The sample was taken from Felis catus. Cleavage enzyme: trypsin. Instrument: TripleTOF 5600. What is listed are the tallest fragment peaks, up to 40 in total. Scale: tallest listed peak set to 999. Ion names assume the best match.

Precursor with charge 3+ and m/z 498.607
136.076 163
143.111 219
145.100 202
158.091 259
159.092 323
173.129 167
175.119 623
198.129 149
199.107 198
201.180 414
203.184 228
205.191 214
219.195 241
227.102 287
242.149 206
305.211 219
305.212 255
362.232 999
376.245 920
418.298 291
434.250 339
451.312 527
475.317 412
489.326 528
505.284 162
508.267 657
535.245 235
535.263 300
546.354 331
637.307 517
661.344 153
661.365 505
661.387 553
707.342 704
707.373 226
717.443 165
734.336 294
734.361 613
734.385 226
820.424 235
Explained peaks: 158.09 y(1)-NH3, 159.09 immonium W, 175.12 y(1), 305.21 tag ion, 362.23 b(1), 475.32 b(2), 508.27 y(3), 546.35 b(3), 637.31 y(4), 661.39 b(4), 734.36 y(5)
Matches:
1) [iTRAQ8plex]-GIADVPEWFR (prob. 90%)
Mods: an iTRAQ 8-plex tag on the N-terminus; Chemical formula: C63[13C]7H104N17[15N]O18; Share of listed intensity explained: 39%; Bond coverage: 8 of 9; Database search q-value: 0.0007; Taxon: Felis catus; Order not fixed by the main ion series: W8-F9